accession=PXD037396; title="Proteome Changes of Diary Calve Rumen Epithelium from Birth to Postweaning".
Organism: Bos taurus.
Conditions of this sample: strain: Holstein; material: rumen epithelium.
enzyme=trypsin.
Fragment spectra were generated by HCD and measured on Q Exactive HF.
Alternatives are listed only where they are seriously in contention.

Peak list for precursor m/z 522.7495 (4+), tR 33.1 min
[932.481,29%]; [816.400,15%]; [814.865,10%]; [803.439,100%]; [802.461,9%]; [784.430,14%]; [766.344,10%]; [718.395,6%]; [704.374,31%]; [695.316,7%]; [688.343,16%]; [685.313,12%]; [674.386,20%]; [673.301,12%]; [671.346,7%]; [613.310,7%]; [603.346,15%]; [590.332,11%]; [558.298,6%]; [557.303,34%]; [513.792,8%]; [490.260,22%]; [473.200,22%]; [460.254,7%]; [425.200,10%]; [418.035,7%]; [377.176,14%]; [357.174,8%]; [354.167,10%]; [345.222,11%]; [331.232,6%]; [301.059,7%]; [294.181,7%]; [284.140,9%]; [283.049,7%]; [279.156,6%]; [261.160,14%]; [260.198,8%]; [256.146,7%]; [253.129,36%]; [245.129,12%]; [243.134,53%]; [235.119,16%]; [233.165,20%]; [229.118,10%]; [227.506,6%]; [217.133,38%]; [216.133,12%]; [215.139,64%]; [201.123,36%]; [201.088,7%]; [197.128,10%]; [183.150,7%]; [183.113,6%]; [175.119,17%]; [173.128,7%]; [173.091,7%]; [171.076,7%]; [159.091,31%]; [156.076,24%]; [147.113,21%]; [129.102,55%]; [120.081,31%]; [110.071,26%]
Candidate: SKPFPWGDGNHTLFHNPH
Confidence: strong, 85%
PTMs: none
Calculated monoisotopic mass: 2086.9762 Da
Precursor mass error: -3.5 ppm
Bond coverage: 6 of 17
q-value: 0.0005
From protein: Cytochrome c oxidase subunit 6A1, mitochondrial (COX6A1, P13182)
Species: Bos taurus
Precursor neutral mass: 2086.969 Da
Peptide ends: one end was not made by the enzyme
Order not shown by the fragments: S1-K2, P3-F4, G7-N16
Marked peaks:
ion	m/z
imm H	110.071
imm F	120.081
y1	156.076
imm W	159.091
b2	216.133
y2-H2O	235.119
y2	253.129
b5^2+	279.156
b4	460.254
b5	557.303
y12^2+	673.301
y13^2+	766.344
y14^2+	814.865